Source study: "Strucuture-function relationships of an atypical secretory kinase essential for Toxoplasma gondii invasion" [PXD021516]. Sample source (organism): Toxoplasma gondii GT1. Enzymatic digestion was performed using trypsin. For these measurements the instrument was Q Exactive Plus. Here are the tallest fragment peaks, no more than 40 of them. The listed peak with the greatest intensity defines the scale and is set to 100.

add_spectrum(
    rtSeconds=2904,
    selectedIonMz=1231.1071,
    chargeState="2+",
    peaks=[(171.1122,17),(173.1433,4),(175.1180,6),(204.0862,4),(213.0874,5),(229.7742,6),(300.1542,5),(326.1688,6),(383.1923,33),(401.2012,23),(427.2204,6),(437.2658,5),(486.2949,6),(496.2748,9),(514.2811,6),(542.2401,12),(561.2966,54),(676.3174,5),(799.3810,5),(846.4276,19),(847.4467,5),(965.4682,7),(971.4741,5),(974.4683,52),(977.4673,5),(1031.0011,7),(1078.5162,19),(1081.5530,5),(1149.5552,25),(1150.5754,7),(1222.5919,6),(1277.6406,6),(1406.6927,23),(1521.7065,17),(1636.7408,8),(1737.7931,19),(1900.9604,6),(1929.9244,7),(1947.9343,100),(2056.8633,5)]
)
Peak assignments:
175.1180 → y1 +R
561.2966 → y5
676.3174 → y6 +D
846.4276 → y8 +GL
977.4673 → y9 +M
1078.5162 → y10 +T
1149.5552 → y11 +A
1277.6406 → y12 +K
1406.6927 → y13 +E
1521.7065 → y14 +D
1636.7408 → y15 +D
1737.7931 → y16 +T
1947.9343 → y18 +PL
974.4683 → y18^2
1031.0011 → y19^2 +L
171.1122 → b2 +GL
300.1542 → b3 +E
401.2012 → b4 +T
514.2811 → b5 +L
1929.9244 → y18-H2O
965.4682 → y18-H2O^2
383.1923 → b4-H2O
496.2748 → b5-H2O
799.3810 → b15-H2O^2
1222.5919 → precursor-NH3^2
542.2401 → int. PLTDD
Suggested sequence: GLETLPLTDDEKATMGLDGLSER
Probability: 99%
Molecular formula: C103H173N27O40S; Calculated monoisotopic mass: 2460.2054 Da; Mass error: -2.3 ppm; Bonds covered: 16 of 22; Organism: Toxoplasma gondii; Observed mass: 2460.200 Da; Order not fixed by the main ion series: G1-L2, P6-L7, G16-L17, G19-E22